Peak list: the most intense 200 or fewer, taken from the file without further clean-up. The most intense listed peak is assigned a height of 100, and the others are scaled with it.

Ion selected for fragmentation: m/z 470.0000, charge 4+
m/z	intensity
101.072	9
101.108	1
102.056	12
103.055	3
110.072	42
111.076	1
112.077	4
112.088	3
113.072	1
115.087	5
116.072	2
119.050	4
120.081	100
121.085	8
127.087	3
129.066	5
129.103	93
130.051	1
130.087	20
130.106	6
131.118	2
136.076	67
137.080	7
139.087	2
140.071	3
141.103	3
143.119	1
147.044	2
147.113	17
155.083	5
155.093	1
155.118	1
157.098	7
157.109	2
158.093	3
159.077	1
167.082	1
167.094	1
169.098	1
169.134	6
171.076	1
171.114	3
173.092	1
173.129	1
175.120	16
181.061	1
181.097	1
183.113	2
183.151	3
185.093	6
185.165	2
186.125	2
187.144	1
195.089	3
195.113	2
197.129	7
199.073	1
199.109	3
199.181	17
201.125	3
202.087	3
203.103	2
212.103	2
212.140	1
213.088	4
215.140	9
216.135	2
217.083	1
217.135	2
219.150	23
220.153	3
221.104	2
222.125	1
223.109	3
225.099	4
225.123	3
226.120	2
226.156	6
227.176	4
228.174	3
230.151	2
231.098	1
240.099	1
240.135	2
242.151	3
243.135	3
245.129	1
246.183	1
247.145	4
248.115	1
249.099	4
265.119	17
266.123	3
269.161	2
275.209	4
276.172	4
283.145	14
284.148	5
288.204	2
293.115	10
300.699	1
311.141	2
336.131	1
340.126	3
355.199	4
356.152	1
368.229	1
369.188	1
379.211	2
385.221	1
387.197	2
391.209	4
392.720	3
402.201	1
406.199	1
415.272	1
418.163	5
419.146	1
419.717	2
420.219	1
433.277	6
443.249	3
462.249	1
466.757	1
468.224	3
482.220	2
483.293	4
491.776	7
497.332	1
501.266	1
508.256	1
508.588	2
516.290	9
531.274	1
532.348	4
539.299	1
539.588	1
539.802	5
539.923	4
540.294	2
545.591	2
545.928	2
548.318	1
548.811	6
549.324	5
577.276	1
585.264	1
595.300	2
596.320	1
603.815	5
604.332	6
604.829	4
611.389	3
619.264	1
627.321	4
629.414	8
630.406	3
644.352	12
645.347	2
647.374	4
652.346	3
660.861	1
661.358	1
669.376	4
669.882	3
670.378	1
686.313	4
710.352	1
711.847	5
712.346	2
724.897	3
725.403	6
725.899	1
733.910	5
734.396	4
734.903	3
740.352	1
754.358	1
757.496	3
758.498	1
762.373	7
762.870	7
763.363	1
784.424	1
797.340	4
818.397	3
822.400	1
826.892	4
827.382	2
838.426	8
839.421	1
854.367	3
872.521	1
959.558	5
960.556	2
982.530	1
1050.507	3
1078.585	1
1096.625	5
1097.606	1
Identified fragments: 147.113 is y1, 275.209 is y2, 433.277 is y4, 532.348 is y5, 757.496 is y7, 872.521 is y8, 959.558 is y9, 1096.625 is y10, 548.811 is y10^2, 734.396 is y13^2, 247.145 is b2, 129.103 is y1-H2O, 130.087 is y1-NH3, 415.272 is y4-H2O, 611.389 is y6-H2O, 539.802 is y10-H2O^2, 540.294 is y10-NH3^2, 604.332 is y11-H2O^2, 219.150 is a2, 157.098 is internal VG, 159.077 is internal GT, 169.134 is internal PV-CO, 197.129 is internal PV, 212.140 is internal TK-H2O, 215.140 is internal EL-CO, 225.099 is internal HS, 225.123 is internal EL-H2O, 226.156 is internal KP, 230.151 is internal TK, 243.135 is internal EL, 265.119 is internal YE-CO, 283.145 is internal FY-CO, 293.115 is internal YE, 311.141 is internal FY, 340.126 is internal HSD, 355.199 is internal PVGT, 406.199 is internal YEL, 468.224 is internal HSDK, 483.293 is internal PVGTK, 101.108 is immonium K, 102.056 is immonium E, 110.072 is immonium H, 120.081 is immonium F, 136.076 is immonium Y, 111.076 is immonium H isotope, 121.085 is immonium F isotope, 130.106 is y1-H2O isotope, 137.080 is immonium Y isotope, 220.153 is a2 isotope, 266.123 is internal YE-CO isotope, 284.148 is internal FY-CO isotope, 604.829 is y11-H2O^2 isotope, 734.903 is y13^2 isotope, 758.498 is y7 isotope, 960.556 is y9 isotope
Proposed sequence: VFYELQ(deam)HSDKPVGTKK
Confidence: 90%
Lower-ranked matches: VFYELQHSDKPVGTKK at M+1 (prob. 5%)
The extra dalton could be deamidation or an isotope peak.
Formula: C86H133N21O26
Calculated monoisotopic mass: 1875.9731 Da
Error: -1.2 ppm
Matched intensity: 59%
Bond coverage: 10 of 15
Protein: Ubiquitin carboxyl-terminal hydrolase 7 (USP7, Q93009)
Neutral mass: 1875.971 Da
Order not fixed by the main ion series: V1-F2, E4-Q6, K10-P11, G13-T14

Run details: Sample: Homo sapiens. Experimental condition: material: peripheral blood mononuclear cells; treatment: untreated control; extract: nuclear proteins; method: Q Exactive LC-MS/MS. The digest was prepared with trypsin. The method of fragmentation was HCD.